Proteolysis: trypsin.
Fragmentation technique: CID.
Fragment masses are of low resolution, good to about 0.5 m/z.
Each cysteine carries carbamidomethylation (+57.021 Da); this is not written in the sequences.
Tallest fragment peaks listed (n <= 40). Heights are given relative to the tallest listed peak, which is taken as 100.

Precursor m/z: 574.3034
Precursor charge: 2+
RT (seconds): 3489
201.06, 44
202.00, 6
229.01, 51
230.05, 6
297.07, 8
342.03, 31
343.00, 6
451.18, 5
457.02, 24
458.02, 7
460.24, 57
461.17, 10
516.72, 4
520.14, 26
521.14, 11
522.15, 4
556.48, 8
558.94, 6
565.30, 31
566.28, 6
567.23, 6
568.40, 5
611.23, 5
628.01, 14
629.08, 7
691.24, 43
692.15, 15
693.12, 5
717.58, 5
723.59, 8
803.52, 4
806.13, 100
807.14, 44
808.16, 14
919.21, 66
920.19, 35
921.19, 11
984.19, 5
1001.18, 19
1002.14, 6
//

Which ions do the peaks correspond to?
806.13 y7 | 919.21 y8 | 460.24 y8^2+ | 229.01 b2 | 201.06 a2 | 807.14 y7 isotope | 691.24 y6 | 920.19 y8 isotope | 565.30 precursor-18^2+ | 342.03 b3 | 520.14 y4 | 457.02 b4 | 1001.18 b9 | 692.15 y6 isotope | 628.01 b6 | 521.14 y4 isotope | 458.02 b4 isotope | 1002.14 b9 isotope | 611.23 b6-17 | 451.18 y8-18^2+ | 984.19 b9-17 | 516.72 y9^2+

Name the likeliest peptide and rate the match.
DLLDGNPYLK (confidence 99%)

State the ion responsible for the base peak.
Ion y7 is the peak at m/z 806.13: the last 7 residues (DGNPYLK), charge 1+.

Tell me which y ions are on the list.
y4, y6, y7, y8 and y9.